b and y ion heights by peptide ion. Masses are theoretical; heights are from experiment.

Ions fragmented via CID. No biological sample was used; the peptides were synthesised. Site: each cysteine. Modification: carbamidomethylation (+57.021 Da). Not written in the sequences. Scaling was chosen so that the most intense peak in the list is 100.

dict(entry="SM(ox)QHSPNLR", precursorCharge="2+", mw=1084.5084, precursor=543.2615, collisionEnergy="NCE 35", peaks={
    175.119: (8, "y1"),
    235.075: (12, "b2"),
    250.153: (2, "y4++"),
    250.600: (2, "b4++"),
    288.203: (5, "y2"),
    294.116: (1, "b5++"),
    342.642: (1, "b6++"),
    362.198: (10, "y6++"),
    363.133: (10, "b3"),
    399.664: (1, "b7++"),
    402.246: (5, "y3"),
    426.228: (9, "y7++"),
    456.206: (5, "b8++"),
    499.299: (89, "y4"),
    499.745: (89, "y8++"),
    500.192: (58, "b4"),
    586.331: (100, "y5"),
    587.224: (58, "b5"),
    684.277: (5, "b6"),
    723.390: (65, "y6"),
    798.320: (5, "b7"),
    851.448: (33, "y7"),
    911.404: (14, "b8"),
    998.484: (1, "y8")
})

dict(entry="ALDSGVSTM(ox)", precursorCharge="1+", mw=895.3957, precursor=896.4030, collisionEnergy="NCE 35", peaks={
    267.101: (3, "y2"),
    300.155: (3, "b3"),
    354.133: (23, "y3"),
    387.187: (3, "b4"),
    444.209: (7, "b5"),
    453.201: (13, "y4"),
    510.223: (11, "y5"),
    543.277: (100, "b6"),
    597.255: (29, "y6"),
    630.309: (34, "b7"),
    712.282: (23, "y7"),
    731.357: (48, "b8"),
    825.366: (2, "y8")
})

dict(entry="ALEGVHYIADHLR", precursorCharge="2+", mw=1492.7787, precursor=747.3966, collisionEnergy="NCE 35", peaks={
    288.203: (3, "y2"),
    304.164: (1, "b6++"),
    314.171: (1, "b3"),
    371.193: (6, "b4"),
    385.695: (1, "b7++"),
    425.262: (75, "y3"),
    442.237: (10, "b8++"),
    444.240: (1, "y7++"),
    470.261: (5, "b5"),
    512.770: (38, "y8++"),
    535.269: (1, "b10++"),
    540.289: (15, "y4"),
    562.304: (9, "y9++"),
    590.815: (39, "y10++"),
    603.799: (5, "b11++"),
    607.320: (32, "b6"),
    611.326: (39, "y5"),
    655.336: (30, "y11++"),
    660.341: (4, "b12++"),
    711.878: (9, "y12++"),
    724.410: (55, "y6"),
    770.383: (30, "b7"),
    883.467: (26, "b8"),
    887.473: (77, "y7"),
    954.504: (15, "b9"),
    1024.532: (100, "y8"),
    1069.531: (72, "b10"),
    1123.601: (4, "y9"),
    1180.622: (11, "y10"),
    1206.590: (5, "b11"),
    1309.665: (5, "y11"),
    1319.674: (8, "b12"),
    1422.749: (1, "y12")
})

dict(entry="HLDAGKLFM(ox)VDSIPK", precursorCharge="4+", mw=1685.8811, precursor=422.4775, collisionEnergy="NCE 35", peaks={
    126.079: (1, "b2++"),
    147.113: (2, "y1"),
    179.128: (1, "y3++"),
    208.115: (1, "b6+++"),
    219.111: (1, "b4++"),
    222.644: (1, "y4++"),
    244.166: (18, "y2"),
    247.622: (2, "b5++"),
    251.150: (1, "b2"),
    280.158: (6, "y5++"),
    294.833: (1, "b8+++"),
    311.669: (8, "b6++"),
    329.692: (5, "y6++"),
    343.844: (100, "b9+++"),
    357.250: (4, "y3"),
    366.177: (6, "b3"),
    376.867: (16, "b10+++"),
    398.558: (2, "y10+++"),
    403.210: (4, "y7++"),
    415.210: (28, "b11+++"),
    417.565: (1, "y11+++"),
    437.214: (4, "b4"),
    441.745: (32, "b8++"),
    444.220: (49, "b12+++"),
    444.282: (49, "y4"),
    476.744: (4, "y8++"),
    479.587: (1, "y13+++"),
    481.915: (4, "b13+++"),
    494.236: (3, "b5"),
    515.263: (97, "b9++"),
    517.281: (2, "y14+++"),
    533.286: (1, "y9++"),
    559.309: (32, "y5"),
    564.797: (17, "b10++"),
    597.334: (3, "y10++"),
    622.311: (11, "b11++"),
    622.331: (11, "b6"),
    625.844: (1, "y11++"),
    658.377: (12, "y6"),
    661.363: (1, "y12++"),
    665.827: (9, "b12++"),
    722.369: (2, "b13++"),
    735.415: (1, "b7"),
    770.895: (1, "b14++"),
    805.412: (1, "y7")
})

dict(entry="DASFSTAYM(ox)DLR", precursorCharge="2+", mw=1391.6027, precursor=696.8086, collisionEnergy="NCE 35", peaks={
    274.103: (7, "b3"),
    288.203: (14, "y2"),
    403.230: (40, "y3"),
    421.172: (7, "b4"),
    443.210: (1, "y7++"),
    486.726: (3, "y8++"),
    508.204: (14, "b5"),
    550.265: (29, "y4"),
    560.261: (19, "y9++"),
    603.777: (41, "y10++"),
    609.251: (12, "b6"),
    639.295: (4, "y11++"),
    680.289: (32, "b7"),
    713.329: (100, "y5"),
    784.366: (59, "y6"),
    843.352: (14, "b8"),
    885.413: (51, "y7"),
    972.445: (91, "y8"),
    990.387: (9, "b9"),
    1105.414: (13, "b10"),
    1119.514: (17, "y9"),
    1206.546: (4, "y10"),
    1218.498: (16, "b11")
})

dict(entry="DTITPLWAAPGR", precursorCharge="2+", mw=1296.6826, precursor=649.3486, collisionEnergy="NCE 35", peaks={
    217.082: (2, "b2"),
    232.140: (1, "y2"),
    329.177: (36, "y6++"),
    329.193: (36, "y3"),
    330.166: (8, "b3"),
    400.230: (36, "y4"),
    431.214: (43, "b4"),
    434.245: (16, "y8++"),
    471.267: (26, "y5"),
    484.769: (19, "y9++"),
    528.266: (1, "b5"),
    541.311: (11, "y10++"),
    591.835: (1, "y11++"),
    641.350: (16, "b6"),
    657.347: (13, "y6"),
    770.431: (1, "y7"),
    827.430: (17, "b7"),
    867.484: (100, "y8"),
    898.467: (29, "b8"),
    968.531: (35, "y9"),
    969.504: (45, "b9"),
    1066.557: (1, "b10"),
    1081.615: (3, "y10"),
    1123.578: (1, "b11")
})

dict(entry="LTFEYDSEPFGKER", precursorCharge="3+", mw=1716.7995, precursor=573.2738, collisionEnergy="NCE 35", peaks={
    175.119: (1, "y1"),
    215.139: (10, "b2"),
    245.143: (1, "y4++"),
    304.162: (1, "y2"),
    362.207: (1, "b3"),
    367.203: (4, "y6++"),
    431.725: (1, "y7++"),
    432.257: (1, "y3"),
    475.241: (7, "y8++"),
    489.278: (1, "y4"),
    491.250: (2, "b4"),
    532.754: (6, "y9++"),
    614.286: (14, "y10++"),
    636.346: (1, "y5"),
    654.313: (1, "b5"),
    678.807: (21, "y11++"),
    707.830: (1, "b12++"),
    733.399: (1, "y6"),
    752.341: (100, "y12++"),
    769.340: (1, "b6"),
    772.351: (1, "b13++"),
    802.865: (27, "y13++"),
    856.372: (1, "b7"),
    862.442: (1, "y7"),
    949.474: (1, "y8"),
    985.415: (1, "b8"),
    1064.501: (1, "y9"),
    1227.564: (1, "y10"),
    1229.536: (1, "b10"),
    1414.652: (1, "b12")
})

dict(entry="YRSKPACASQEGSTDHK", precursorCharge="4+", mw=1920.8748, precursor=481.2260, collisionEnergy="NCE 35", peaks={
    142.589: (1, "y2++"),
    147.113: (1, "y1"),
    167.420: (1, "y4+++"),
    179.104: (1, "b4+++"),
    196.431: (1, "y5+++"),
    200.103: (1, "y3++"),
    204.106: (1, "b3++"),
    211.455: (1, "b5+++"),
    215.438: (1, "y6+++"),
    235.134: (1, "b6+++"),
    250.627: (4, "y4++"),
    258.452: (1, "y7+++"),
    284.172: (13, "y2"),
    294.143: (6, "y5++"),
    301.139: (1, "y8+++"),
    312.157: (1, "b8+++"),
    316.679: (1, "b5++"),
    320.172: (4, "b2"),
    322.654: (27, "y6++"),
    330.149: (1, "y9+++"),
    341.168: (5, "b9+++"),
    352.198: (3, "b6++"),
    353.828: (2, "y10+++"),
    383.854: (3, "b10+++"),
    387.175: (3, "y7++"),
    399.199: (7, "y3"),
    407.172: (2, "y11+++"),
    407.204: (2, "b3"),
    426.868: (17, "b11+++"),
    430.851: (1, "y12+++"),
    432.213: (6, "b7++"),
    445.875: (8, "b12+++"),
    451.204: (2, "y8++"),
    463.202: (12, "y13+++"),
    474.886: (1, "b13+++"),
    494.720: (1, "y9++"),
    500.246: (20, "y4"),
    505.900: (1, "y14+++"),
    511.248: (43, "b9++"),
    530.239: (7, "y10++"),
    535.299: (17, "b4"),
    546.911: (1, "b15+++"),
    575.277: (100, "b10++"),
    586.944: (35, "y16+++"),
    587.278: (35, "y5"),
    592.597: (22, "b16+++"),
    610.254: (3, "y11++"),
    632.352: (9, "b5"),
    639.798: (50, "b11++"),
    644.300: (44, "y6"),
    668.309: (25, "b12++"),
    694.299: (4, "y13++"),
    703.389: (5, "b6"),
    711.825: (5, "b13++"),
    758.346: (1, "y14++"),
    762.349: (1, "b14++"),
    773.342: (9, "y7"),
    801.862: (1, "y15++"),
    819.862: (8, "b15++"),
    863.419: (1, "b7"),
    888.392: (1, "b16++"),
    901.401: (1, "y8"),
    934.456: (1, "b8"),
    988.433: (1, "y9"),
    1021.488: (1, "b9"),
    1059.470: (1, "y10"),
    1149.547: (1, "b10")
})

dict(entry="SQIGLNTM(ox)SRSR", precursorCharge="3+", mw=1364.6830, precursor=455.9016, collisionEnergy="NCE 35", peaks={
    131.579: (1, "y2++"),
    175.119: (1, "y1"),
    209.630: (1, "y3++"),
    216.098: (55, "b2"),
    253.146: (1, "y4++"),
    262.151: (1, "y2"),
    326.663: (1, "y5++"),
    329.182: (17, "b3"),
    377.187: (2, "y6++"),
    386.203: (2, "b4"),
    418.252: (1, "y3"),
    490.751: (12, "y8++"),
    499.287: (1, "b5"),
    505.284: (1, "y4"),
    519.261: (100, "y9++"),
    552.777: (1, "b10++"),
    575.803: (2, "y10++"),
    596.293: (1, "b11++"),
    613.330: (1, "b6"),
    639.833: (1, "y11++"),
    652.320: (1, "y5"),
    714.378: (1, "b7"),
    753.367: (1, "y6"),
    861.413: (1, "b8"),
    867.410: (1, "y7"),
    948.445: (1, "b9")
})

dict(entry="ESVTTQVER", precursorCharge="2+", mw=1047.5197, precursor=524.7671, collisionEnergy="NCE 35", peaks={
    175.119: (20, "y1"),
    217.082: (4, "b2"),
    266.148: (1, "y4++"),
    304.162: (60, "y2"),
    316.672: (7, "y5++"),
    403.230: (83, "y3"),
    417.198: (22, "b4"),
    460.246: (2, "y8++"),
    531.289: (80, "y4"),
    632.336: (100, "y5"),
    646.304: (3, "b6"),
    733.384: (79, "y6"),
    745.373: (3, "b7"),
    832.452: (15, "y7"),
    874.415: (3, "b8"),
    919.484: (1, "y8")
})